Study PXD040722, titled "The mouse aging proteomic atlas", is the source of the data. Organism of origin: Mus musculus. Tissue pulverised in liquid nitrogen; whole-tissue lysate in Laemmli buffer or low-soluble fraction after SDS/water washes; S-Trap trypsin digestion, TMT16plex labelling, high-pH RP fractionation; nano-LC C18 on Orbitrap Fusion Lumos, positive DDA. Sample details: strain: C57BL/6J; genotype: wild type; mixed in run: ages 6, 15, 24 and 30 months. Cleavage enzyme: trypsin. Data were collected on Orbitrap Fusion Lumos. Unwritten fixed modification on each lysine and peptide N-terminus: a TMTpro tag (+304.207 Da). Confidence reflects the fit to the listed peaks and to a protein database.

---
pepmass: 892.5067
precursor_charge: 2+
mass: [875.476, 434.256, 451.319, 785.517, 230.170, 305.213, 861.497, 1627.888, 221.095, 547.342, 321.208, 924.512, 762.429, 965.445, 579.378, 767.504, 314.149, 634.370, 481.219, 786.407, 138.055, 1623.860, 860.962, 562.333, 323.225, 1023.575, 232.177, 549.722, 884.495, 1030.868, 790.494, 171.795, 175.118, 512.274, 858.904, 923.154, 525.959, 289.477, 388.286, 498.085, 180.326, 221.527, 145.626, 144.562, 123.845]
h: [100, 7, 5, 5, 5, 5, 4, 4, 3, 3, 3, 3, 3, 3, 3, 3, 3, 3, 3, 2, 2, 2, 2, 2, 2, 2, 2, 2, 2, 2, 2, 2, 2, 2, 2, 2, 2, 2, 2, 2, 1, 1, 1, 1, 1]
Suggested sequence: ELSQVSQEQK
Est. probability: 0.90
PTMs: only the fixed ones
Calculated mass: 1782.9973 Da
Explained intensity: 15%
Observed mass: 1782.999 Da
Residues whose order the peaks leave open: S6-E8
Ions assigned: 434.256 -> b1, 451.319 -> y1, 305.213 -> intact tag, 861.497 -> b5, 547.342 -> b2, 762.429 -> b4, 579.378 -> y2, 634.370 -> b3